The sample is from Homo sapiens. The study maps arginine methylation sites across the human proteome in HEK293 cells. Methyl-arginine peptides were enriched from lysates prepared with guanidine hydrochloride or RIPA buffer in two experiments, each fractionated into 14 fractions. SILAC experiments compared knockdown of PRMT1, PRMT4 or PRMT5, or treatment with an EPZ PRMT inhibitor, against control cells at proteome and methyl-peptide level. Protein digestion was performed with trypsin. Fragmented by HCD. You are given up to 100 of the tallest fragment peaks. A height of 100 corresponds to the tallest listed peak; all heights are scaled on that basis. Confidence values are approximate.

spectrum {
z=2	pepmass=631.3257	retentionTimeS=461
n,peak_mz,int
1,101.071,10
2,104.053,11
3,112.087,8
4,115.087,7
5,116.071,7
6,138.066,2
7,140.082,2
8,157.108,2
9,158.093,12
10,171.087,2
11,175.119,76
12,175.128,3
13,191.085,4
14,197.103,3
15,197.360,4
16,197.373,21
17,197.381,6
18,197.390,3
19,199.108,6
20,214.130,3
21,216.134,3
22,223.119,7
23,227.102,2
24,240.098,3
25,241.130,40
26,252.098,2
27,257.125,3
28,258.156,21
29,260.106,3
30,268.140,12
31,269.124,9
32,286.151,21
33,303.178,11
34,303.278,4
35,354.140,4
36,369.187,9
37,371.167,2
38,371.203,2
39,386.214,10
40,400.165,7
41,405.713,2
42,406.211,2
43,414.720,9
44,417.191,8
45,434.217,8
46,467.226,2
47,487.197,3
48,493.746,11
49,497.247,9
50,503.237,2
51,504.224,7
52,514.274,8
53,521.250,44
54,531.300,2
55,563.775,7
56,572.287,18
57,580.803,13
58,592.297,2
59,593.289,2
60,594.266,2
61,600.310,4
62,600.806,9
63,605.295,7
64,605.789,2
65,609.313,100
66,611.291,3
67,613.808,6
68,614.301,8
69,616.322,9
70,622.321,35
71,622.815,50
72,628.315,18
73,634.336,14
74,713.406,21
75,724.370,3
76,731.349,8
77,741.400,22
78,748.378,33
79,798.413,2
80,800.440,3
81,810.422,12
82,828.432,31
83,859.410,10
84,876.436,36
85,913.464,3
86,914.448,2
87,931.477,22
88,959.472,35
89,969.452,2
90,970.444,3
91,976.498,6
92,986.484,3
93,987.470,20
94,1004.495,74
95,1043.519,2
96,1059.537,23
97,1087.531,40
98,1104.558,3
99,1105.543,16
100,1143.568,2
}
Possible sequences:
1. TRQQNISMQR (confident, 99%)
Calculated monoisotopic mass: 1260.6357 Da
Intensity explained: 74%
Backbone bonds with an ion: 9 of 9
Source protein: Pericentriolar material 1 protein (PCM1, Q15154)
Location: 971-980
Peak identities: Q immonium at 101.07 | M immonium at 104.05 | R-NH3 immonium at 112.09 | y1-H2O at 157.11 | y1-NH3 at 158.09 | y1 at 175.12 | b2-NH3 at 241.13 | QQ internal at 257.13 | b2 at 258.16 | MQ internal at 260.11 | y2-NH3 at 286.15 | y2 at 303.18 | b3-NH3 at 369.19 | QQN internal at 371.17 | b6^2 at 371.20 | b3 at 386.21 | b7-H2O^2 at 405.71 | b7-NH3^2 at 406.21 | b7^2 at 414.72 | y3-NH3 at 417.19 | y3 at 434.22 | y8-H2O^2 at 493.75 | b4-NH3 at 497.25 | y4-H2O at 503.24 | y4-NH3 at 504.22 | b4 at 514.27 | y4 at 521.25 | y9-NH3^2 at 572.29 | y9^2 at 580.80 | b5-NH3 at 611.29 | y5-H2O at 616.32 | precursor-H2O^2 at 622.32 | precursor-NH3^2 at 622.82 | b5 at 628.32 | y5 at 634.34 | a6 at 713.41 | b6-NH3 at 724.37 | y6-NH3 at 731.35 | b6 at 741.40 | y6 at 748.38 | a7 at 800.44 | b7-H2O at 810.42 | b7 at 828.43 | y7-NH3 at 859.41 | y7 at 876.44 | a8 at 931.48 | b8 at 959.47 | y8-H2O at 986.48 | y8-NH3 at 987.47 | y8 at 1004.50 | a9 at 1059.54 | b9 at 1087.53 | y9-NH3 at 1143.57